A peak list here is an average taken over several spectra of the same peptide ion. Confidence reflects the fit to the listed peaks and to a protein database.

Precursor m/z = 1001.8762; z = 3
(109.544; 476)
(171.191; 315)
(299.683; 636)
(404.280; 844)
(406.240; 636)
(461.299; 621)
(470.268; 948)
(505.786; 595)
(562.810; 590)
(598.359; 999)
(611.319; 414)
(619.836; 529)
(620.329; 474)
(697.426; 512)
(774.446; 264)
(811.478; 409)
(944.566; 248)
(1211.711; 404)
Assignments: y8 = 774.45, y13 = 1211.71, b1 = 404.28, b2 = 461.30, b3 = 598.36, b3^2+ = 299.68, b4 = 697.43, b5 = 811.48, b5^2+ = 406.24, b6^2+ = 470.27, b7^2+ = 505.79, b8^2+ = 562.81, b9^2+ = 619.84, b9-NH3^2+ = 611.32, b9^2+ M+1 = 620.33
Best match: (itraq8)-VGHVNQANNMYLFPGIGLGTLLSGAR (prob. 0.90)
Calculated mass: 3002.6067 Da
Bonds covered: 11 of 25
Taxon: Arabidopsis thaliana
Order not fixed by the main ion series: M10-F13, P14-L18, G19-R26

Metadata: organism=Arabidopsis thaliana. Ion dissociation was performed by HCD.